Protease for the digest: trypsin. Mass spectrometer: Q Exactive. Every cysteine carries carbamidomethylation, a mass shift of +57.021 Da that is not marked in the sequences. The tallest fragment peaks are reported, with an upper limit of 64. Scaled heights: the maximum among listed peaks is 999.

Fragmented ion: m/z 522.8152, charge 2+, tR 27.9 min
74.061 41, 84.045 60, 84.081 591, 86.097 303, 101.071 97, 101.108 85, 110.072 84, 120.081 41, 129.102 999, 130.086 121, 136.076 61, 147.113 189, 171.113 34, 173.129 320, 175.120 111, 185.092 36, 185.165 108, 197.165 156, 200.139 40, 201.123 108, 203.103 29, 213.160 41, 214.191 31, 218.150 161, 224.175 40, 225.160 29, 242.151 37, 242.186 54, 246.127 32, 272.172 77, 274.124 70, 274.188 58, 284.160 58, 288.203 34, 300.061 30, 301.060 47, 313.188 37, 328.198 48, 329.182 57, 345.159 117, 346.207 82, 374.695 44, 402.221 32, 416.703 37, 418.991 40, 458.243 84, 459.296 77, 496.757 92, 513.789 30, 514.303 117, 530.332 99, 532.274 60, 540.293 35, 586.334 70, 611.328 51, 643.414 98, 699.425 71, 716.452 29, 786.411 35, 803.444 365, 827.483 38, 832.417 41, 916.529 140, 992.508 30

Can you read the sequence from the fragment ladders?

The neutral mass is 1043.616 Da for the 2+ precursor at m/z 522.8152.

y ladder, starting at 19.018 for water plus a proton, read from the C-terminus:
y1 147.113: +128.095 = K
y2 218.150: +71.037 = A
y3 346.207: +128.057 = Q
y4 459.296: +113.089 = L/I
y5 530.332: +71.036 = A
y6 643.414: +113.082 = L/I
y7 803.444: +160.030 = C(+57.02)
y8 916.529: +113.085 = L/I
Remainder from the last y ion to MH+: 128.09 = K

From a start of one proton (1.007), the b ions read from the N-terminal end:
b2 242.186: +241.179 = a mass that would fit K + L/I
b3 402.221: +160.035 = C(+57.02)
b5 586.334: +184.113 = a mass that would fit A + L/I
b6 699.425: +113.091 = L/I
b7 827.483: +128.058 = Q
From the last b ion up to MH+ less water: 199.13 = a mass that would fit A + K

Matched to KICLALQAK, 1043.616 Da calc. These steps cannot tell L from I.

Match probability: 0.99
Peak annotations:
84.045: imm(Q-NH3)
84.081: imm(K-NH3)
86.097: imm(L/I)
101.071: imm(Q)
101.108: a1
129.102: y1-H2O
130.086: y1-NH3
147.113: y1
200.139: y2-H2O
201.123: y2-NH3
214.191: a2
218.150: y2
224.175: b2-H2O
225.160: b2-NH3
242.186: b2
313.188: internal-ALQ
328.198: y3-H2O
329.182: y3-NH3
345.159: internal-CLA
346.207: y3
402.221: b3
458.243: internal-ICLA
459.296: y4
514.303: p-NH3^2
530.332: y5
586.334: b5
643.414: y6
699.425: b6
786.411: y7-NH3
803.444: y7
827.483: b7
916.529: y8